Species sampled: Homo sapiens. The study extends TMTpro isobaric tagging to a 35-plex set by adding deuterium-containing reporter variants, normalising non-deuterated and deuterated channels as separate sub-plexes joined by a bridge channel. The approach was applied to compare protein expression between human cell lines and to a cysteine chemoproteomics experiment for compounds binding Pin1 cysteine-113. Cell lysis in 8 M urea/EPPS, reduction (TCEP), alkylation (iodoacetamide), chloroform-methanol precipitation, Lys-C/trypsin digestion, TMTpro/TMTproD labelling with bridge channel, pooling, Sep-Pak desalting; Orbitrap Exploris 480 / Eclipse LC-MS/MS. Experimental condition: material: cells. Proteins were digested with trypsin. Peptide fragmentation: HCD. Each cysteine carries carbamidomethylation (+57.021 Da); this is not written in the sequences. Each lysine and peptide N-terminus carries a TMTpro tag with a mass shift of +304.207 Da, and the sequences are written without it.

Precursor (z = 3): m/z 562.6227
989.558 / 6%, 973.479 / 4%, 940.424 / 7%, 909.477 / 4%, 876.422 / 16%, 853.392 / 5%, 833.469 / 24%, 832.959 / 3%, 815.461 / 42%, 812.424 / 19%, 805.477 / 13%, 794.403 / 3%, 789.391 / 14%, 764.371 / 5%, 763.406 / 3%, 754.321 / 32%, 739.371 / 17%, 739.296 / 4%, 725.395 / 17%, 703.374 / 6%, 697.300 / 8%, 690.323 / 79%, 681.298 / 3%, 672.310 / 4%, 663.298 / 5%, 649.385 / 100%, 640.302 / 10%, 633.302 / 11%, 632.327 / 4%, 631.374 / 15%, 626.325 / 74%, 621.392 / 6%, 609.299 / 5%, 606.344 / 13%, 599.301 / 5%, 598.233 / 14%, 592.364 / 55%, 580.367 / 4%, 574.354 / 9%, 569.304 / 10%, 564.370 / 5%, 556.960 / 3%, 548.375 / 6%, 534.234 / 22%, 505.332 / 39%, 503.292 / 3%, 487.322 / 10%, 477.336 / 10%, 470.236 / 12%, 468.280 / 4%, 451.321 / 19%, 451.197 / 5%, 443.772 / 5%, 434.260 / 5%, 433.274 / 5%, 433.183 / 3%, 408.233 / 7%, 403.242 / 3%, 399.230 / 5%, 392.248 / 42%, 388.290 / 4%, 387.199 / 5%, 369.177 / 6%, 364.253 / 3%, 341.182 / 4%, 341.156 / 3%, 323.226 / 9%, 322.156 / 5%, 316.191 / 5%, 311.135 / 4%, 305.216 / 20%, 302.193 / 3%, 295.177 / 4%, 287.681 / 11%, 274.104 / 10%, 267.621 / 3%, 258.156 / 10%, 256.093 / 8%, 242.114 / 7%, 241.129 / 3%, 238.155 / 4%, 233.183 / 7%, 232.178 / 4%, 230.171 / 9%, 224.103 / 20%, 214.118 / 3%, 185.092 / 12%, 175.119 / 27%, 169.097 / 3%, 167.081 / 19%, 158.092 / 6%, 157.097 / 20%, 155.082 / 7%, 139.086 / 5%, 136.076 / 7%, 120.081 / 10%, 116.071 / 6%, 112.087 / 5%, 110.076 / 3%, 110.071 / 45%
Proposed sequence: SISGPSVGVM(+15.99)EM(+15.99)R
Estimated confidence: secure
Calculated monoisotopic mass: 1684.8449 Da; Explained intensity: 57%; Bonds covered: 12 of 12; Protein's organism: Homo sapiens; Neutral mass: 1684.846 Da; Order taken from the database: none
Peak labels:
649.39  b(4)+
690.32  y(6)-CH4SO+
592.36  b(3)+
392.25  b(1)+
815.46  b(6)-H2O+
505.33  b(2)+
754.32  y(6)+
175.12  y(1)+
833.47  b(6)+
534.23  y(4)-CH4SO+
305.22  intact tag
224.10  int(SGP-H2O)
876.42  y(8)-CH4SO+
631.37  b(4)-H2O+
598.23  y(4)+
789.39  y(7)-CH4SO+
805.48  a(6)+
633.30  y(5)-CH4SO+
477.34  a(2)+
258.16  y(2)-CH4SO+
487.32  b(2)-H2O+
574.35  b(3)-H2O+
697.30  y(5)+
242.11  int(SGP)
940.42  y(8)+
621.39  a(4)+
158.09  y(1)-NH3+
989.56  b(8)+
387.20  y(3)-CH4SO+
451.20  y(3)+
853.39  y(7)+
112.09  imm. R-NH3
564.37  a(3)+
322.16  y(2)+
973.48  y(9)-CH4SO+
341.18  int(GPSV)
364.25  a(1)+
433.18  y(3)-H2O+